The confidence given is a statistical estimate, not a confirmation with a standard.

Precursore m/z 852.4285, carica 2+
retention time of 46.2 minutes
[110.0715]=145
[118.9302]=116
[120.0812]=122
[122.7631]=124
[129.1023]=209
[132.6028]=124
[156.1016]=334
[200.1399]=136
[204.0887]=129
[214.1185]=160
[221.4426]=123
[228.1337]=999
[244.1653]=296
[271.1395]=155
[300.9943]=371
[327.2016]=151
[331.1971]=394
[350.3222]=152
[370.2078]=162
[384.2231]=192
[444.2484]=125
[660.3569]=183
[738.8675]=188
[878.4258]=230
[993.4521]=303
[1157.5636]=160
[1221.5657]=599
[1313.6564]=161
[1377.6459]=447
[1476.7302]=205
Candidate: INVGVDLDM[Oxidation]AEK[Lactyl]SPK
Confidence: probable
Elemental formula: C72H122N18O27S
Calculated monoisotopic mass: 1702.8448 Da
Mass error: -1.4 ppm
Protein match: Apolipophorins (LOC113210405, A0A9C6UD72)
Measured neutral mass: 1702.842 Da
Fragment matches: y1-H2O+ (129.10), a2+ (200.14), int. NV (214.12), b2+ (228.13), y2+ (244.17), int. NVG (271.14), b3+ (327.20), y3+ (331.20), int. NVGV (370.21), b4+ (384.22), y5+ (660.36), y13++ (738.87), y7+ (878.43), y8+ (993.45), y10-CH4SO+ (1157.56), y10+ (1221.57), y12-CH4SO+ (1313.66), y12+ (1377.65), y13+ (1476.73)

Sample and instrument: The sample under study is from Frankliniella sp. BIOUG14947-G11. The sample: material: whole insect; extract: anti-lactyllysine immunoaffinity enrichment. Enzyme used for proteolysis: trypsin. These are HCD spectra acquired on Q Exactive HF.